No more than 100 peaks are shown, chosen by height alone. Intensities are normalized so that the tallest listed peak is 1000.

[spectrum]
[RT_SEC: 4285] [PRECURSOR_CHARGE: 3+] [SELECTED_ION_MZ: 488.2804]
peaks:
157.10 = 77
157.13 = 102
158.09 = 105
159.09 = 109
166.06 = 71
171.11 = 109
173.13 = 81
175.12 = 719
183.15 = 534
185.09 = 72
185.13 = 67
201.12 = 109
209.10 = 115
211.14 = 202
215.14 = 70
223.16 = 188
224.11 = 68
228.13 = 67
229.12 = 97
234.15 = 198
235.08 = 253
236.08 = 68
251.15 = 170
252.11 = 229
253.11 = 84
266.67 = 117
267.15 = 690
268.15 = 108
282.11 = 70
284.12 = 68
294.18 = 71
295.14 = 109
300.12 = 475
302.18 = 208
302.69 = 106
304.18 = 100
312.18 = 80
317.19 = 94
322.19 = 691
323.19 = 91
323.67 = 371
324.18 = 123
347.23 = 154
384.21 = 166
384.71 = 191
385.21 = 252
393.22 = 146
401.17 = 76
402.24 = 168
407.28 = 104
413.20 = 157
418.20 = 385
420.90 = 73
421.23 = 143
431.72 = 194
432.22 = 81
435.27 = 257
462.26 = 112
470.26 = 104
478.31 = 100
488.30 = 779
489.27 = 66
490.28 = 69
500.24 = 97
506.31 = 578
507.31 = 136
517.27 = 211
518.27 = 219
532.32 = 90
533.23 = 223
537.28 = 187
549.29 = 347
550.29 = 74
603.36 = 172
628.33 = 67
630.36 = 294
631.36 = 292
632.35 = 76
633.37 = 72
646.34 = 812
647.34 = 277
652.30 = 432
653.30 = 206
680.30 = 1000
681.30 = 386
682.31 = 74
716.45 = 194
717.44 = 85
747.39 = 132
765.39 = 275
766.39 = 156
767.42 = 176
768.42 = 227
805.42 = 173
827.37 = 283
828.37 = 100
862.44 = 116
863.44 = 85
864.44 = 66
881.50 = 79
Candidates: {"LAHIAPLTPSDLSK": "confident, 99%"}
Mods: none
Elemental formula: C66H111N17O20
Calculated monoisotopic mass: 1461.8191 Da
Precursor mass error: +0.2 ppm
Share of listed intensity explained: 34%
Backbone bonds with an ion: 11 of 13
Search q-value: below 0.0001
Source protein: CYTH domain-containing protein (Rmet_3182, Q1LIH2)
Protein's organism: Cupriavidus metallidurans
Order not shown by the fragments: L1-A2, S13-K14
Marked peaks: 234.15 (y2 +SK), 347.23 (y3 +L), 462.26 (y4 +D), 549.29 (y5 +S), 646.34 (y6 +P), 323.67 (y6++), 747.39 (y7 +T), 185.13 (b2 +LA), 322.19 (b3 +H), 435.27 (b4 +I), 506.31 (b5 +A), 603.36 (b6 +P), 302.18 (b6++), 716.45 (b7 +L), 628.33 (y6-H2O), 470.26 (y9-H2O++), 304.18 (b3-H2O), 157.13 (a2), 407.28 (a4), 478.31 (a5), 282.11 (internal PSD-H2O), 300.12 (internal PSD), 393.22 (internal AHIA), 413.20 (internal PSDL), 500.24 (internal PSDLS), 302.69 (b6++ M+1), 323.19 (b3 M+1), 324.18 (y6++ M+1), 507.31 (b5 M+1), 550.29 (y5 M+1), 647.34 (y6 M+1), 717.44 (b7 M+1)
Likely also present: FFFDQDR/2 at m/z 487.72, with 175.12 (y1), 295.14 (b2), 418.20 (y3), 533.23 (y4), 680.30 (y5), 827.37 (y6)

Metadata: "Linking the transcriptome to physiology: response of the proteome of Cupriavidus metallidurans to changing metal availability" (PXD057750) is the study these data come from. organism=Cupriavidus metallidurans CH34. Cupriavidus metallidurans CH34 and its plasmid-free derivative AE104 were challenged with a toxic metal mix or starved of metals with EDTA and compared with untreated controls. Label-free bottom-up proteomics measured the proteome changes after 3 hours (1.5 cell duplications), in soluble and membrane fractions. Cleaved with trypsin. Mass spectrometer Orbitrap Exploris 480, fragmentation HCD.